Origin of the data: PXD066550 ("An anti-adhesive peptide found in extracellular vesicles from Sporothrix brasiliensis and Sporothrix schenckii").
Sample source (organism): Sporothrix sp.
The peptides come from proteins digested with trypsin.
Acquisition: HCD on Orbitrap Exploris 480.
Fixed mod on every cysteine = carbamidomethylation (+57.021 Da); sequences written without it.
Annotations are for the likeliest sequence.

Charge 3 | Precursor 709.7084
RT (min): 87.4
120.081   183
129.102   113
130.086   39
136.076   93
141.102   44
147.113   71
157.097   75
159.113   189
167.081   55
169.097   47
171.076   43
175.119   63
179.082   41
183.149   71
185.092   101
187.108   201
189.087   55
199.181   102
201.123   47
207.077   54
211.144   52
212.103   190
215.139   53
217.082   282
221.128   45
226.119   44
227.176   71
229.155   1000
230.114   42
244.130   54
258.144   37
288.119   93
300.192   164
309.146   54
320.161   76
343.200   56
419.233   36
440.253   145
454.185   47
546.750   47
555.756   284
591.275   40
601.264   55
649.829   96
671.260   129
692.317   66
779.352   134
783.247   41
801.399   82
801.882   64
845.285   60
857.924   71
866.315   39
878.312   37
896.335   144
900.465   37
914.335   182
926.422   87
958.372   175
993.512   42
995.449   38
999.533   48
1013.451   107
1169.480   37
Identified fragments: 147.113 y1; 649.829 y12(2+); 857.924 y16(2+); 187.108 b2; 300.192 b3; 129.102 y1-H2O; 130.086 y1-NH3; 258.144 y2-NH3; 169.097 b2-H2O; 159.113 a2; 120.081 Imm-F
Peptide matches:
1) SVLLISTDPAHNLSDAFAQK - 90%
Share of listed intensity explained: 19%; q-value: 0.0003; Observed mass: 2126.103 Da; Order not fixed by the main ion series: S1-V2, I5-D8, P9-Q19